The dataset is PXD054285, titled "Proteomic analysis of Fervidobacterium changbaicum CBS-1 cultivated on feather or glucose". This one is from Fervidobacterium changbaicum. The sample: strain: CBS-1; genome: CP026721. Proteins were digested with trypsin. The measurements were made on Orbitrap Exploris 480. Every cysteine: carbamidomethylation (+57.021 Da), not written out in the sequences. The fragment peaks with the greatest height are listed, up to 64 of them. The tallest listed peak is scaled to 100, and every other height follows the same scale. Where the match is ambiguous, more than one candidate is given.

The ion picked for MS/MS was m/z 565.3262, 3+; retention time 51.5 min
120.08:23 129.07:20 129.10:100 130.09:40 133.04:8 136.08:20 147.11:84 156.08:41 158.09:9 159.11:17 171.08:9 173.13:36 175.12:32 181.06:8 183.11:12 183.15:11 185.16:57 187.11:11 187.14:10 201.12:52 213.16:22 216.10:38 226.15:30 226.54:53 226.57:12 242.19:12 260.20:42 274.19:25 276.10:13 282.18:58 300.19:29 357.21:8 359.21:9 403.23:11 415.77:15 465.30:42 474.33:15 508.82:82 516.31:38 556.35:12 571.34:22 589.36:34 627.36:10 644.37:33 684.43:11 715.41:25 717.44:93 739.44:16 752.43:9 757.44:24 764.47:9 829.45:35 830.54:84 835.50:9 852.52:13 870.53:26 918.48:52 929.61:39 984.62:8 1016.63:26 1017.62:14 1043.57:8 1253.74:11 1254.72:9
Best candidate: TNPKPITLNAQLEVR
Match confidence: high
Precursor error: +2.7 ppm; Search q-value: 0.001; Protein: cysteine-S-conjugate beta-lyase (CBS1_09430, A0AAE5XCT8); Species: Fervidobacterium changbaicum; Observed mass: 1692.957 Da; Order not shown by the fragments: T1-N2, P3-K4, P5-I6
Explained peaks: 158.09 = y1-NH3, 175.12 = y1, 216.10 = b2, 274.19 = y2, 403.23 = y3, 516.31 = y4, 627.36 = y11++, 644.37 = y5, 715.41 = y6, 752.43 = b7, 829.45 = y7, 1043.57 = y9, 1253.74 = y11